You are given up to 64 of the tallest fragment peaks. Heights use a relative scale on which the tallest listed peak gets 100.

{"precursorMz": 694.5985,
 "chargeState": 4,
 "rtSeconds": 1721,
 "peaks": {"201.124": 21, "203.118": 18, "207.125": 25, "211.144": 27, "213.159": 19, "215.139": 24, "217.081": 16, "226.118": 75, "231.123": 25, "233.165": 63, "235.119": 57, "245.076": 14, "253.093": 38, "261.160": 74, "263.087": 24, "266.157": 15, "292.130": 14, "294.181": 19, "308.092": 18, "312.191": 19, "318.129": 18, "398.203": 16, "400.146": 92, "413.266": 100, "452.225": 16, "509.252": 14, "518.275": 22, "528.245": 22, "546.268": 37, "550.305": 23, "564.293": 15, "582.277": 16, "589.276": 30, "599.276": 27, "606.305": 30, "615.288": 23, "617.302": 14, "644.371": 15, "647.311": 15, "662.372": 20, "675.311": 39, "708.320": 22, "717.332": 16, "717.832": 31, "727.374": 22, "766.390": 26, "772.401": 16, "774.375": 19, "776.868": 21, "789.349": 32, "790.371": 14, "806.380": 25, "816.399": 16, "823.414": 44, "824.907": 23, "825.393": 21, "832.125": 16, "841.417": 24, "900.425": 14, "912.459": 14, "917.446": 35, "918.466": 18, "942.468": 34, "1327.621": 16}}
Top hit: (-17.03)-QSLPHENKPLTLSNYQTNKAKHDE
Chance of being right: 99%
Alternatives: none close
Modifications: cyclisation to pyroglutamate on the N-terminus | Error: +0.9 ppm | Intensity explained: 41% | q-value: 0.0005 | Observed mass: 2774.365 Da
Peak labels:
mz,ion
400.146,y3
823.414,y7-H2O
675.311,b6
546.268,b5
917.446,b8
942.468,y8
789.349,b7
717.832,y12++
606.305,b11-NH3++
599.276,y5
841.417,y7
263.087,y2
824.907,y14++
528.245,y4
518.275,a5
727.374,y6
774.375,y13++
312.191,internal-PLT
294.181,internal-PLT-H2O
452.225,internal-AKHD
816.399,y14-NH3++
564.293,b10++
647.311,a6
617.302,y10++
245.076,y2-H2O
900.425,b8-NH3

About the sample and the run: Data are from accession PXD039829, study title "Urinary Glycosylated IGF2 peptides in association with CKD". The sample originates from Homo sapiens. Recorded for this sample: material: urine; method: CE-MS/MS, Orbitrap Velos, positive mode, HCD. These peptides were analyzed without prior protease digestion.